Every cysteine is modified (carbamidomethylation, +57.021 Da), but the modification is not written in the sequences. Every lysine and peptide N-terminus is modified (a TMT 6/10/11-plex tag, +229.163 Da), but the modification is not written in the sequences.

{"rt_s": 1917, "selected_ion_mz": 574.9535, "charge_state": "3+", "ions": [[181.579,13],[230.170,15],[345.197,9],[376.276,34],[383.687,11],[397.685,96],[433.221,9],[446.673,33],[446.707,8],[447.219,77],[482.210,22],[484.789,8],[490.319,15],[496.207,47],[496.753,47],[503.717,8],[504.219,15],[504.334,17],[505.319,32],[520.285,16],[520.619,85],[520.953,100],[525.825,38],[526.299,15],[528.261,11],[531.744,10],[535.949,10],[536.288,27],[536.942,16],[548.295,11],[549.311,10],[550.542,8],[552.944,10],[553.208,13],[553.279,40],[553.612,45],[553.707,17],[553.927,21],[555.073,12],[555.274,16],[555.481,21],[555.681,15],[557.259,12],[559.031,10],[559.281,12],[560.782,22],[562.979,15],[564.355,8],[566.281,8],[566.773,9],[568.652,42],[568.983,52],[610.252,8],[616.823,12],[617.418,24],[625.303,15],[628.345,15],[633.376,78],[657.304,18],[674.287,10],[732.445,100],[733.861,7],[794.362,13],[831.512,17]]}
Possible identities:
1. DNS(ph)EHVVQEK (99%)
PTMs: phosphorylation on S3
Chemical formula: C64[13C]8H118N17[15N]2O27P
Error: -0.3 ppm
Explained intensity: 44%
Protein match: DNA/RNA-binding protein ALBA1 (ALBA1, Q8IAX8)
Position in protein: 86-95
Protein's organism: Plasmodium falciparum
Precursor neutral mass: 1721.839 Da
Ions assigned:
- cleaved tag, 230.170
- b1, 345.197
- y1, 376.276
- b5-98^2, 397.685
- b5^2, 446.673
- b6-98^2, 447.219
- y6^2, 484.789
- b6^2, 496.207
- b7-98^2, 496.753
- y2, 505.319
- b3-98, 528.261
- y7^2, 549.311
- b8-98^2, 560.782
- b9-98^2, 625.303
- y3, 633.376
- b4-98, 657.304
- b9^2, 674.287
- y4, 732.445
- b5-98, 794.362
- y5, 831.512

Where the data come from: The sample comes from Plasmodium falciparum 3D7. Conditions of this sample: strain: 3D7 DiCre PP7-HA:loxP; material: schizonts (saponin-lysed parasite pellet); medium: RPMI 1640 with Albumax II in human erythrocytes; extract: SMOAC phosphopeptide enrichment, basic reversed-phase fractionation; tmt channels: vehicle (DMSO) vs rapamycin-induced PP7 disruption, 5 each; fraction: fraction 4. Peptides were produced with trypsin as the protease. Fragmentation was carried out by CID, with Orbitrap Eclipse as the instrument.